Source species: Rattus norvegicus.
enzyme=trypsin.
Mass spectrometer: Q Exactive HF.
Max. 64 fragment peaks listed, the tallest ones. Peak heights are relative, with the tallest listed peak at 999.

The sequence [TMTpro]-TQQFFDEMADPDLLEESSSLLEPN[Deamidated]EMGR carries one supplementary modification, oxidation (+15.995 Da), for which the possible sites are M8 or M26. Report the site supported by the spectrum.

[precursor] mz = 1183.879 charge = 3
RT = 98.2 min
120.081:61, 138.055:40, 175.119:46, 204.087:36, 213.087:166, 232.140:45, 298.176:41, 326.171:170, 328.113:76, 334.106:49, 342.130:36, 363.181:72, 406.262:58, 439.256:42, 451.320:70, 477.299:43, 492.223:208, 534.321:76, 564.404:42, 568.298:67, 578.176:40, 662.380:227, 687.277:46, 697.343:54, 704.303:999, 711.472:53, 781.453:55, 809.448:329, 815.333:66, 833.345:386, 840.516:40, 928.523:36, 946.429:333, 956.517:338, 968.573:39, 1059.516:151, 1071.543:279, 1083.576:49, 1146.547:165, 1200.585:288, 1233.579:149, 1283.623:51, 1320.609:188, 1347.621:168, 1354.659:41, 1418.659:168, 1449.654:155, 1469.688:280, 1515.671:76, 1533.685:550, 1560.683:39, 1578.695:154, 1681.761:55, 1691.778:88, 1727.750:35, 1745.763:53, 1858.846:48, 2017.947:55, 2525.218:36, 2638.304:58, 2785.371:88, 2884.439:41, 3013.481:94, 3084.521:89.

It sits on M8: [TMTpro]-TQQFFDEM[Oxidation]ADPDLLEESSSLLEPN[Deamidated]EMGR. Compatible with y6+ at 704.303, y7+ at 833.345 and b10+ at 1533.685: M8. Not compatible: M26.

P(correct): 98%
Assignments: imm(F) at 120.081 | y1+ at 175.119 | DP internal at 213.087 | y2+ at 232.140 | PDL internal at 326.171 | DPD internal at 328.113 | M[Oxidation]AD internal at 334.106 | EPN[Deamidated] internal at 342.130 | y3+ at 363.181 | b1+ at 406.262 | PDLL internal at 439.256 | y4+ at 492.223 | b2+ at 534.321 | PDLLE internal at 568.298 | b3+ at 662.380 | y6-NH3+ at 687.277 | PDLLEE internal at 697.343 | y6+ at 704.303 | a4+ at 781.453 | b4+ at 809.448 | y7-H2O+ at 815.333 | y7+ at 833.345 | a5+ at 928.523 | y8+ at 946.429 | b5+ at 956.517 | y9+ at 1059.516 | b6+ at 1071.543 | y10+ at 1146.547 | b7+ at 1200.585 | y11+ at 1233.579 | b8-CH4SO+ at 1283.623 | y12+ at 1320.609 | b8+ at 1347.621 | b9-CH4SO+ at 1354.659 | b9+ at 1418.659 | y13+ at 1449.654 | b10-CH4SO+ at 1469.688 | b10-H2O+ at 1515.671 | b10+ at 1533.685 | y14-H2O+ at 1560.683 | y14+ at 1578.695 | b12-CH4SO+ at 1681.761 | y15+ at 1691.778 | b12-H2O+ at 1727.750 | b12+ at 1745.763 | b13+ at 1858.846